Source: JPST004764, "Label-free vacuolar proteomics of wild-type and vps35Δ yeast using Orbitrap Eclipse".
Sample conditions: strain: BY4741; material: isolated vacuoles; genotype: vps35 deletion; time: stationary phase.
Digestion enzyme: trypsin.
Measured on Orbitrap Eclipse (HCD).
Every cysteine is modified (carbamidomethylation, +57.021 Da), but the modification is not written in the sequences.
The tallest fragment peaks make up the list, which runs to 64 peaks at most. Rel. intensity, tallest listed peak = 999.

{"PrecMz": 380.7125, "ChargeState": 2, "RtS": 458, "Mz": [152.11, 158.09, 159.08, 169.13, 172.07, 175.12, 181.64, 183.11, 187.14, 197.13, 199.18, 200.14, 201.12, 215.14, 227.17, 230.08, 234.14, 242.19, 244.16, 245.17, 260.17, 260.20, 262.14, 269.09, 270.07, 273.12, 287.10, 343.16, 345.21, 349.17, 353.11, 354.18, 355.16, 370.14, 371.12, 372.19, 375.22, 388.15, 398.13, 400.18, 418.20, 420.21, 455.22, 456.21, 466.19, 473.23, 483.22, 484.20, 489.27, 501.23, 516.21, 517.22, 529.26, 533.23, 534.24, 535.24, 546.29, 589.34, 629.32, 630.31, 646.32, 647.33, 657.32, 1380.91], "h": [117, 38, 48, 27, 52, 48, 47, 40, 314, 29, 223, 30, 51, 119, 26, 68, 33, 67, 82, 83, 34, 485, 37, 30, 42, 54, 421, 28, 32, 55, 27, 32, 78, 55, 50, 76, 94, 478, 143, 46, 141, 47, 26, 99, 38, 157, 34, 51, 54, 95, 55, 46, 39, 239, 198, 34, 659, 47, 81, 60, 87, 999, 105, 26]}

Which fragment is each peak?
260.20 [y(2)] | 375.22 [y(3)] | 489.27 [y(4)] | 546.29 [y(5)] | 647.33 [y(6)] | 215.14 [b(2)] | 501.23 [b(5)] | 242.19 [y(2)-H2O] | 529.26 [y(5)-NH3] | 629.32 [y(6)-H2O] | 630.31 [y(6)-NH3] | 197.13 [b(2)-H2O] | 483.22 [b(5)-H2O] | 484.20 [b(5)-NH3] | 187.14 [a(2)] | 244.16 [a(3)] | 473.23 [a(5)] | 159.08 [int. TG] | 172.07 [int. GN] | 230.08 [int. ND] | 273.12 [int. TGN] | 287.10 [int. GND] | 343.16 [int. NDI] | 388.15 [int. TGND] | 400.18 [int. GNDI]

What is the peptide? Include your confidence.
  LTGNDIK: almost certain, 99%

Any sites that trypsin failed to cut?
No, none.

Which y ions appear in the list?
y2, y3, y4, y5 and y6.

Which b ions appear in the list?
b2 and b5.

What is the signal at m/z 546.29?
Peak m/z 546.29 -> y(5): the last 5 residues (GNDIK), charge 1+.